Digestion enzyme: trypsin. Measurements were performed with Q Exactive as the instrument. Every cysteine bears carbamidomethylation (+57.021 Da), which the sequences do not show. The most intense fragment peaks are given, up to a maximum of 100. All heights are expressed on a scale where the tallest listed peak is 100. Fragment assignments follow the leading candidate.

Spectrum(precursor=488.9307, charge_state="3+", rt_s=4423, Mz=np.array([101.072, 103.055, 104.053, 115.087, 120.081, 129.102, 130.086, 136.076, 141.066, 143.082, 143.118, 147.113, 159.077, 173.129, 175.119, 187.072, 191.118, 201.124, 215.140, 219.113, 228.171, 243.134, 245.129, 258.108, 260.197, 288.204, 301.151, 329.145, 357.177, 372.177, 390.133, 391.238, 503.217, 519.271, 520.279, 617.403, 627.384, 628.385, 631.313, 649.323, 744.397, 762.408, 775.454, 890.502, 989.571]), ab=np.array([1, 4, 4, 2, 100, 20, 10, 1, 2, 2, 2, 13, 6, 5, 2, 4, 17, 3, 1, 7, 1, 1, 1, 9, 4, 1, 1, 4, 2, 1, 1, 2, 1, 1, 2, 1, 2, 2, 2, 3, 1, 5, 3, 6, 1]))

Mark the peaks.
147.11 = y1 +K; 260.20 = y2 +I; 391.24 = y3 +M; 520.28 = y4 +E; 649.32 = y5 +E; 762.41 = y6 +L; 890.50 = y7 +K; 989.57 = y8 +V; 219.11 = b2 +FA; 129.10 = y1-H2O; 130.09 = y1-NH3; 631.31 = y5-H2O; 744.40 = y6-H2O; 191.12 = a2; 115.09 = int AA-CO; 143.08 = int AA; 159.08 = int AD-CO; 187.07 = int AD; 215.14 = int LE-CO; 228.17 = int VK; 243.13 = int LE; 258.11 = int AAD; 329.15 = int AADA; 357.18 = int ADAV; 372.18 = int LEE; 390.13 = int EEM; 503.22 = int LEEM; 104.05 = immonium M; 120.08 = immonium F

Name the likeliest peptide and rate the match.
FAADAVKLEEMIK
Estimated probability: 99%

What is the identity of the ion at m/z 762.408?
m/z: 762.408 | Ion: y6 | Description: the last 6 residues (LEEMIK), charge 1+

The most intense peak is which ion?
The annotation at m/z 120.081 is immonium F, which stands for the immonium ion of phenylalanine.

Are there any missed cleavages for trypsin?
Missed cleavage count: 1; located after K7.

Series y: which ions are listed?
y1, y2, y3, y4, y5, y6, y7 and y8.